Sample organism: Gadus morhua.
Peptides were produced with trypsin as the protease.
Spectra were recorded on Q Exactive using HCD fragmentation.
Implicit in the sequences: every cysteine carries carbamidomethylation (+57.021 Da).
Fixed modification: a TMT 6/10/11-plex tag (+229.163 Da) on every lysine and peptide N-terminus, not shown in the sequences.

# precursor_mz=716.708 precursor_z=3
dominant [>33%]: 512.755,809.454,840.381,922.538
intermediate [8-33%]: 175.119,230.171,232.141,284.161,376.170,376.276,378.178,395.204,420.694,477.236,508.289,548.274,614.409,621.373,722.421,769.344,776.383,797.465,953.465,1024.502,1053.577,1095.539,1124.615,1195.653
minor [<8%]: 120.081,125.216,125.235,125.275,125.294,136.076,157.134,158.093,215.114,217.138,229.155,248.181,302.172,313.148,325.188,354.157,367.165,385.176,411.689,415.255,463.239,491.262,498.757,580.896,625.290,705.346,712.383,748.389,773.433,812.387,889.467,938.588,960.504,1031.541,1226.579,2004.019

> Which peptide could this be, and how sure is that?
{"M(ox)M(ox)TSGAIAAMLSTILYGR": 0.99}

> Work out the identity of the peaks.
175.119,y_1+
232.141,y_2+
395.204,y_3+
508.289,y_4+
621.373,y_5+
722.421,y_6+
809.454,y_7+
922.538,y_8+
1053.577,y_9+
1124.615,y_10+
1195.653,y_11+
625.290,b_3+
769.344,b_5+
840.381,b_6+
953.465,b_7+
1024.502,b_8+
1095.539,b_9+
1226.579,b_10+
158.093,y_1-NH3+
215.114,y_2-NH3+
378.178,y_3-NH3+
491.262,y_4-NH3+
705.346,b_5-CH4SO+
776.383,b_6-CH4SO+
889.467,b_7-CH4SO+
960.504,b_8-CH4SO+
1031.541,b_9-CH4SO+
812.387,a_6+
284.161,internal-LST-H2O
302.172,internal-LST
415.255,internal-LSTI
136.076,immonium Y
230.171,intact tag

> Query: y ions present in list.
y1, y2, y3, y4, y5, y6, y7, y8, y9, y10 and y11.

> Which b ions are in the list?
b3, b5, b6, b7, b8, b9 and b10.

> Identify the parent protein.
Proteasome subunit beta (psmb1, A0ABA3I1L8), residues 106 to 123.